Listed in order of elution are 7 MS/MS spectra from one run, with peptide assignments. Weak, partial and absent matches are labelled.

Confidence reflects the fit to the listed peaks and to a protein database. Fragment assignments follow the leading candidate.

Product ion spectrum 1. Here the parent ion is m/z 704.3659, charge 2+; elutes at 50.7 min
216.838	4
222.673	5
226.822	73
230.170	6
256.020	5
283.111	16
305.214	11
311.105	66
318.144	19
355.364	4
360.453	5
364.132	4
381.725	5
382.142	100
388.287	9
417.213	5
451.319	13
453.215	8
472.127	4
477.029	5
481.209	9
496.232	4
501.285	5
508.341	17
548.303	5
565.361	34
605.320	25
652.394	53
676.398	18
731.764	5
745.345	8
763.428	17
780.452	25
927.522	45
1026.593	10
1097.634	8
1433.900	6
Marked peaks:
451.319: y1 +K(tmtpro)
508.341: y2 +G
565.361: y3 +G
652.394: y4 +S
780.452: y5 +Q
927.522: y6 +F
1026.593: y7 +V
1097.634: y8 +A
311.105: b2 +M(ox)Y
382.142: b3 +A
481.209: b4 +V
763.428: y5-NH3
381.725: y5-H2O²⁺
318.144: b3-CH4SO
364.132: b3-H2O
417.213: b4-CH4SO
283.111: a2
453.215: a4
305.214: intact tag
Possible peptides:
#1 M(ox)YAVFQSGGK(tmtpro)	high

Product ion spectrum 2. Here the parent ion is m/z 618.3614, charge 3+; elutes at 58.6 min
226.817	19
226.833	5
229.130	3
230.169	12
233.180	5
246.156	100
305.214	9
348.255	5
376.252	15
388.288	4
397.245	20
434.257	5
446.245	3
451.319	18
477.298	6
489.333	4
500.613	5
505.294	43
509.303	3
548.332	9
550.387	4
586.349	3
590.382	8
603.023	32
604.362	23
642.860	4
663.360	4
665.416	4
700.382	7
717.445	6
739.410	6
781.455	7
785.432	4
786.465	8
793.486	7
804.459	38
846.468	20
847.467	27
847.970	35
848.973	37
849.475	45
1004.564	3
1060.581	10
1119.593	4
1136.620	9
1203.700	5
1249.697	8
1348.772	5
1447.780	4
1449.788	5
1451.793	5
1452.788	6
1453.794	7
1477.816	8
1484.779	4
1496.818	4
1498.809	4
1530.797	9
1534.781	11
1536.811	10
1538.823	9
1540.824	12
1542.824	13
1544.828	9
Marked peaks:
246.156: y2 +AR
793.486: y4 +K(tmtpro)D
397.245: y4²⁺
1136.620: y7 +S(fo)ID
1249.697: y8 +I
1348.772: y9 +V
1477.816: y10 +E
739.410: y10²⁺
376.252: b1 +(tmtpro)-A
505.294: b2 +E
604.362: b3 +V
717.445: b4 +I
1060.581: b7 +S(fo)ID
804.459: b9²⁺ +K(tmtpro)D
229.130: y2-NH3
446.245: y5-NH3²⁺
1004.564: y6-NH3
1119.593: y7-NH3
586.349: b3-H2O
348.255: a1
477.298: a2
548.332: internal DK(tmtpro)
663.360: internal DK(tmtpro)D
305.214: intact tag
Possible peptides:
#1 (tmtpro)-AEVIS(fo)IDK(tmtpro)DAR	medium

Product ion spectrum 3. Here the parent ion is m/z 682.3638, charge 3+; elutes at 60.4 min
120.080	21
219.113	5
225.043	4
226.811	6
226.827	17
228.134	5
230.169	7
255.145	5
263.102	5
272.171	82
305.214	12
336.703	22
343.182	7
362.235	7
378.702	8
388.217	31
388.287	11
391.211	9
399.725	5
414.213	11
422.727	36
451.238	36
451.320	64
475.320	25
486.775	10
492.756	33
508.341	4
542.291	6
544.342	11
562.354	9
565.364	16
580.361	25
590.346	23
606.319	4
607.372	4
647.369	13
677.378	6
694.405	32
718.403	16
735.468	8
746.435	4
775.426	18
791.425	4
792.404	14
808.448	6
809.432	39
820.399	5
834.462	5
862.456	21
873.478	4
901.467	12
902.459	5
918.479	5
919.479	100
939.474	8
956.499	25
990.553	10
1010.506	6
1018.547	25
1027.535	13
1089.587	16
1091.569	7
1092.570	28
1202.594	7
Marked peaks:
451.320: y1 +K(tmtpro)
580.361: y2 +E
694.405: y3 +N
809.432: y4 +D
956.499: y5 +F
1027.535: y6 +A
362.235: b1 +(tmtpro)-G
475.320: b2 +L
590.346: b3 +S(fo)
718.403: b4 +Q
775.426: b5 +G
862.456: b6 +S
919.479: b7 +G
1018.547: b8 +V
1089.587: b9 +A
677.378: y3-NH3
791.425: y4-H2O
792.404: y4-NH3
939.474: y5-NH3
1010.506: y6-NH3
901.467: b7-H2O
902.459: b7-NH3
562.354: a3
834.462: a6
990.553: a8
219.113: internal AF
228.134: internal GVA
263.102: internal FD
120.080: Imm-F
305.214: intact tag
Possible peptides:
#1 (tmtpro)-GLS(fo)QGSGVAFDNEK(tmtpro)	fairly high

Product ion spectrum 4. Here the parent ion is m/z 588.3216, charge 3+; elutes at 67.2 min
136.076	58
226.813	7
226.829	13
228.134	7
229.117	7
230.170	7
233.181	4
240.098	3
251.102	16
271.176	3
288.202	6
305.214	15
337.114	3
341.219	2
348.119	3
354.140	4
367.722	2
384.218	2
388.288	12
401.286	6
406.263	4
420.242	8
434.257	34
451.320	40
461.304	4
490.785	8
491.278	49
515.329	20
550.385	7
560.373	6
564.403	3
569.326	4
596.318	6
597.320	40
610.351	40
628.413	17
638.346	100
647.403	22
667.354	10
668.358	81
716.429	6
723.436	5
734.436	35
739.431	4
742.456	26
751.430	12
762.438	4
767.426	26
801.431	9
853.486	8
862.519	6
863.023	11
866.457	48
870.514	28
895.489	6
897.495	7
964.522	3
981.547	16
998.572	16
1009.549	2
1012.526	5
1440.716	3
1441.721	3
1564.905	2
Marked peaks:
451.320: y1 +K(tmtpro)
550.385: y2 +V
647.403: y3 +N(-nh3)
734.436: y4 +S
367.722: y4²⁺
897.495: y5 +Y
1012.526: y6 +D
434.257: b1 +(tmtpro)-E
491.278: b2 +G
638.346: b3 +F
751.430: b4 +I
866.457: b5 +D
716.429: y4-H2O
406.263: a1
610.351: a3
723.436: a4
229.117: internal ID
251.102: internal YS
348.119: internal YSN(-nh3)
136.076: Imm-Y
305.214: intact tag
Possible peptides:
#1 (tmtpro)-EGFIDYSN(-nh3)VK(tmtpro)	medium

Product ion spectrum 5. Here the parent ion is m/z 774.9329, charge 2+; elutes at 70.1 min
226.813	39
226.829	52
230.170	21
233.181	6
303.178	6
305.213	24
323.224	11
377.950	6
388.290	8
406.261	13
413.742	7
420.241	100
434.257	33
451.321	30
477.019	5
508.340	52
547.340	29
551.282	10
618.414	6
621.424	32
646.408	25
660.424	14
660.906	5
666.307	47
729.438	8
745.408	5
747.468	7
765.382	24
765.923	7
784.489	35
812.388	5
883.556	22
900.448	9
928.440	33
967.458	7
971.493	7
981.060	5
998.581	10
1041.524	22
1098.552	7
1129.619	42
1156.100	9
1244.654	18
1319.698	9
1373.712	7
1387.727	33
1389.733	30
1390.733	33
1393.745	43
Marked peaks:
451.321: y1 +K(tmtpro)
508.340: y2 +G
621.424: y3 +L
784.489: y4 +Y
883.556: y5 +V
998.581: y6 +D
1129.619: y7 +M
420.241: b1 +(tmtpro)-N(deam)
551.282: b2 +M
666.307: b3 +D
765.382: b4 +V
928.440: b5 +Y
1041.524: b6 +L
1098.552: b7 +G
900.448: a5
765.923: prec-H2O²⁺
305.213: intact tag
Possible peptides:
#1 (tmtpro)-N(deam)MDVYLGK(tmtpro)	high

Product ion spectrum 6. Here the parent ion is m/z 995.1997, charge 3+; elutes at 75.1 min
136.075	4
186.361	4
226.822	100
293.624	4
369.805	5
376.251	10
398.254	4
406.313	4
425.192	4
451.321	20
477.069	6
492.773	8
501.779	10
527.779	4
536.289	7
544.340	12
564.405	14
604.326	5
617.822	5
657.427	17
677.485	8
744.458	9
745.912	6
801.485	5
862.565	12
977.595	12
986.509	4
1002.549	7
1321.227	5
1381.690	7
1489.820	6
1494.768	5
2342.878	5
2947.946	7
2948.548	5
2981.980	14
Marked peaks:
451.321: y1 +K(tmtpro)
564.405: y2 +L
677.485: y3 +L
862.565: y5 +GQ
977.595: y6 +N(deam)
1489.820: y12
376.251: b1 +(tmtpro)-A
544.340: b3 +PA
657.427: b4 +L
744.458: b5 +S
801.485: b6 +G
1002.549: b8 +NS
1381.690: b11 +SYE
1494.768: b12 +L
136.075: Imm-Y
Possible peptides:
#1 (tmtpro)-APALSGNSSYELPAADGTN(deam)GQLLK(tmtpro)	fairly high

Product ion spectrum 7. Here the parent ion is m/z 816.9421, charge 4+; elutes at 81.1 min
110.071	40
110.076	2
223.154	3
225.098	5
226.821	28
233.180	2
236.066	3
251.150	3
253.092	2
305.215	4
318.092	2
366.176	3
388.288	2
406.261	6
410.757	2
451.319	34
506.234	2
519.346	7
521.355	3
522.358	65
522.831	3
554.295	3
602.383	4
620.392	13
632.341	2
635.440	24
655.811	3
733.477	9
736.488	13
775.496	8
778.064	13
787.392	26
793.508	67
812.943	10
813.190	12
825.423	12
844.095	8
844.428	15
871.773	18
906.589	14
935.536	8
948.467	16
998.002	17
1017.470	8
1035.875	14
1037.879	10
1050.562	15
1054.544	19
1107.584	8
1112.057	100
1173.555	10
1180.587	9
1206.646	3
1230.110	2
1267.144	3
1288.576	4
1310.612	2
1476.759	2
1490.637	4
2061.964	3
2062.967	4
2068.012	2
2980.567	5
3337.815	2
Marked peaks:
451.319: y1 +K(tmtpro)
522.358: y2 +A
635.440: y3 +I
736.488: y4 +T
793.508: y5 +G
906.589: y6 +L
406.261: b1 +(tmtpro)-T
519.346: b2 +L
620.392: b3 +T
733.477: b4 +I
935.536: b6 +SD
775.496: y5-H2O
602.383: b3-H2O
1476.759: b12-H2O
223.154: internal HL-CO
225.098: internal DH-CO
251.150: internal HL
253.092: internal DH
366.176: internal IDH
110.071: Imm-H
305.215: intact tag
Possible peptides:
#1 (tmtpro)-TLTISDNGVGMTRDEVIDHLGTIAK(tmtpro)	fairly high

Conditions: Proteolytic enzyme: trypsin. Acquired on Orbitrap Fusion Lumos.